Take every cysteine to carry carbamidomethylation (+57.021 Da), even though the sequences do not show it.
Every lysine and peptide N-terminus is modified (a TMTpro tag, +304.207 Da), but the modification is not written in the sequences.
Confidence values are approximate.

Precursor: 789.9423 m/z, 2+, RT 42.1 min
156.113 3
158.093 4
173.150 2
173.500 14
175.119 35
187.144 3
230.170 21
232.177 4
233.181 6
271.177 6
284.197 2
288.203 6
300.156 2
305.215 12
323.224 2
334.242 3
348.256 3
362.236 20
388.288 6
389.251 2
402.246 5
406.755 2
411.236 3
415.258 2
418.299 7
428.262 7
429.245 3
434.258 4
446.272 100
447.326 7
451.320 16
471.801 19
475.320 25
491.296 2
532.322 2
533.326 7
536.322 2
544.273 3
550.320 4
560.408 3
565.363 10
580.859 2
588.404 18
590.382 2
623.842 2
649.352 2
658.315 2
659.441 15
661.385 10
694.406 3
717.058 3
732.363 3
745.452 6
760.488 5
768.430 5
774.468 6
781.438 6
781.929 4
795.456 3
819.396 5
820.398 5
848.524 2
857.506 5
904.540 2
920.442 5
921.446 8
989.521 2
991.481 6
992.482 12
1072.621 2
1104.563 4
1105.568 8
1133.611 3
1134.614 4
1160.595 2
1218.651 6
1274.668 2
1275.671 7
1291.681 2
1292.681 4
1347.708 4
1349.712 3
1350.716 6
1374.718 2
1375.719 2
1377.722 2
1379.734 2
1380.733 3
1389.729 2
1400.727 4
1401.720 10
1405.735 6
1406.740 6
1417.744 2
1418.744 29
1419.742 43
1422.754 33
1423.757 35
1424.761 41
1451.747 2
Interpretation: GLLATSGNDGTIR (high, 99%)
Monoisotopic mass: 1577.8698 Da; Bond coverage: 11 of 12; Source protein: HECT and RLD domain containing E3 ubiquitin protein ligase family member 1 (Herc1, A0A0G2JTT6); Taxon: Rattus norvegicus; Neutral mass: 1577.870 Da
Ions assigned: {"175.119": "y1 +R", "288.203": "y2 +I", "389.251": "y3 +T", "446.272": "y4 +G", "732.363": "y7 +GND", "819.396": "y8 +S", "920.442": "y9 +T", "991.481": "y10 +A", "1104.563": "y11 +L", "362.236": "b1 +G", "475.320": "b2 +L", "588.404": "b3 +L", "659.441": "b4 +A", "760.488": "b5 +T", "904.540": "b7 +SG", "1133.611": "b9 +ND", "1291.681": "b11 +GT", "158.093": "y1-NH3", "271.177": "y2-NH3", "428.262": "y4-H2O", "429.245": "y4-NH3", "544.273": "y5-NH3", "658.315": "y6-NH3", "334.242": "a1", "447.326": "a2", "560.408": "a3", "305.215": "intact tag", "820.398": "y8 isotope"}

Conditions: Origin (species): Rattus norvegicus. Sample conditions: material: whole brain. The digest was prepared with trypsin. The instrument was Orbitrap Fusion, and the fragmentation method was HCD.